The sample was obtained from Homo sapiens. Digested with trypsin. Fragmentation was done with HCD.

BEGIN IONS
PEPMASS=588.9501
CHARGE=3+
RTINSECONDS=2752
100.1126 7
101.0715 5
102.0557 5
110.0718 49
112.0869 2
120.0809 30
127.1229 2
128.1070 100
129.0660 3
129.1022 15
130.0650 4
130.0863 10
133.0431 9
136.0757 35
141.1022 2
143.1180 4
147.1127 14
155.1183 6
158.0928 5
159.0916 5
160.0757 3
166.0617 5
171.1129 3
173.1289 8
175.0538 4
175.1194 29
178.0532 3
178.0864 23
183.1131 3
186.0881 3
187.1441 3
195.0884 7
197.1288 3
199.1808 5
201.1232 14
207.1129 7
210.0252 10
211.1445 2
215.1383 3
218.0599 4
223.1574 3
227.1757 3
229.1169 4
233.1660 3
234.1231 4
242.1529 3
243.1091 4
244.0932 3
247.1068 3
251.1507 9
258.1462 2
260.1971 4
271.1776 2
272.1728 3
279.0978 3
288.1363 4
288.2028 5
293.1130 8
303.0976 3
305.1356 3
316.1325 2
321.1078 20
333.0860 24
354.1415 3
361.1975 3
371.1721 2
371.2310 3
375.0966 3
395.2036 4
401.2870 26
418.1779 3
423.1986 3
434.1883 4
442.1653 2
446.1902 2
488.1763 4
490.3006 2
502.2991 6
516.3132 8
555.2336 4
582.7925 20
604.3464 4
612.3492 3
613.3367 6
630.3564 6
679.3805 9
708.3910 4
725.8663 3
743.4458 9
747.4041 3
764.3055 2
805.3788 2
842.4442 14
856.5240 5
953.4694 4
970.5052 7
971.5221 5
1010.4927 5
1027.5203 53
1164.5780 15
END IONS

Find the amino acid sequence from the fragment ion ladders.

In neutral form, the 3+ precursor at m/z 588.9501 has a mass of 1763.828 Da.

y series from the C-terminal end, starting value H2O + H+ (19.018):
y1 175.1194: +156.1016 = R
y2 288.2028: +113.0834 = L/I
y3 401.2870: +113.0842 = L/I
y4 516.3132: +115.0262 = D
y5 679.3805: +163.0673 = Y
y6 842.4442: +163.0637 = Y
y7 970.5052: +128.0610 = Q
y8 1027.5203: +57.0151 = G
y9 1164.5780: +137.0577 = H
Last y ion to MH+: 600.26 = a gap of unknown composition

For the b series, read from the N-terminus and start from a proton (1.007):
b2 316.1325: +315.1252 = tentatively E + W, order unknown
b4 488.1763: +172.0438 = tentatively D + G, order unknown

Given the precursor mass, the b ion at 488.1763 and the y ion at 1164.5780 break bonds that are 113.09 apart: L/I

So far the sequence reads [315.1252][172.0438]LHGQYYDLLR, with masses in place of the unread parts. L stands for leucine or isoleucine, which have the same mass.

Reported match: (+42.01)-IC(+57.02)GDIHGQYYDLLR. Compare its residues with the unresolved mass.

The gap of 315.1252 is (+42.01)-IC(+57.02), calculated 315.125.
The gap of 172.0438 is GD, calculated 172.048.
Whole peptide: calculated 1763.830 Da, measured 1763.828.

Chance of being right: 99%
Labelled peaks: 128.1070 a1; 1027.5203 y8; 110.0718 immonium H; 136.0757 immonium Y; 175.1194 y1; 401.2870 y3; 333.0860 int(C(+57.02)GD); 582.7925 y9 2+; 1164.5780 y9; 842.4442 y6; 201.1232 int(DI-CO); 679.3805 y5; 133.0431 immonium C(cam); 251.1507 int(IH); 516.3132 y4; 970.5052 y7; 195.0884 int(HG); 199.1808 int(LL-CO); 158.0928 y1-NH3; 101.0715 immonium Q; 288.2028 y2; 1010.4927 y8-NH3; 229.1169 int(DI); 288.1363 a2; 218.0599 int(C(+57.02)G); 488.1763 b4; 953.4694 y7-NH3; 223.1574 int(IH-CO); 423.1986 int(GDIH); 186.0881 int(GQ); 227.1757 int(LL); 279.0978 int(YD); 271.1776 y2-NH3; 316.1325 b2; 112.0869 immonium R-NH3; 805.3788 y13 2+